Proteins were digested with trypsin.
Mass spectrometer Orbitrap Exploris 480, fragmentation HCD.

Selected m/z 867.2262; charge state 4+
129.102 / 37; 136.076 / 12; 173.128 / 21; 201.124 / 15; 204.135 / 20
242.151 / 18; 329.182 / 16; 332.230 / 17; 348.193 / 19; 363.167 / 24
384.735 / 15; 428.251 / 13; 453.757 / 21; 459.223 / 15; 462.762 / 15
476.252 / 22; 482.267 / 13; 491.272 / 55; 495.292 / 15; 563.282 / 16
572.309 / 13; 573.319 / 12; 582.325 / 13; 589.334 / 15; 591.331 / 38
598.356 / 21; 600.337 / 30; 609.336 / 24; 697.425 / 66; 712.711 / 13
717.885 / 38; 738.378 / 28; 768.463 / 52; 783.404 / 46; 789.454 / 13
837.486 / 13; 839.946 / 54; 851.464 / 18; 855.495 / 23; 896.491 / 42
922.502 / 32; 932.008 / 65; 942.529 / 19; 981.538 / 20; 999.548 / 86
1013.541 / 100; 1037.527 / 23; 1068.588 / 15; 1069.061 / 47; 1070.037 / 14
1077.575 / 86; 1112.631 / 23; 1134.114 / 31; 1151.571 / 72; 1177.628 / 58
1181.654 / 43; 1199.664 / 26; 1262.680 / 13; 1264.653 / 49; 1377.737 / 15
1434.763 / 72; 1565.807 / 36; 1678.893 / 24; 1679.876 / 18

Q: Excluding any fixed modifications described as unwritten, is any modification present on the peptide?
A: No reportable modification.

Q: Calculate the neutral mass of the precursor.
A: The m/z less the proton mass (1.00728), all multiplied by 4, is 3464.876 Da.

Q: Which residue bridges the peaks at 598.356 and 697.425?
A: The gap equals 99.069 and corresponds to valine (V), which has a residue mass of 99.068.

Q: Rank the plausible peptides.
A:
1. ASTKPLVASSGLSIQYAILMGLINDALENYKGK (99%)

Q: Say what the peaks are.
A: {"129.102": "y1-H2O", "136.076": "imm. Y", "173.128": "internal LS-CO", "201.124": "internal LS", "204.135": "y2", "242.151": "internal IQ", "329.182": "internal SIQ", "332.230": "y3", "348.193": "internal YAI", "363.167": "internal QYA", "384.735": "b8++", "428.251": "b9++", "462.762": "b10-H2O++", "476.252": "internal IQYA", "491.272": "b11-H2O++", "495.292": "y4", "591.331": "b13-H2O++", "598.356": "b6", "600.337": "b13++", "609.336": "y5", "697.425": "b7", "717.885": "y13++", "738.378": "y6", "768.463": "b8", "783.404": "y14++", "837.486": "b9-H2O", "839.946": "y15++", "851.464": "y7", "855.495": "b9", "896.491": "y16++", "922.502": "y8", "932.008": "y17++", "942.529": "b10", "981.538": "b11-H2O", "999.548": "b11", "1013.541": "y18++", "1037.527": "y9", "1069.061": "y19-NH3++", "1077.575": "y19++", "1112.631": "b12", "1134.114": "y20++", "1151.571": "y10", "1177.628": "y21++", "1181.654": "b13-H2O", "1199.664": "b13", "1262.680": "y23++", "1264.653": "y11", "1377.737": "y12", "1434.763": "y13", "1565.807": "y14", "1678.893": "y15"}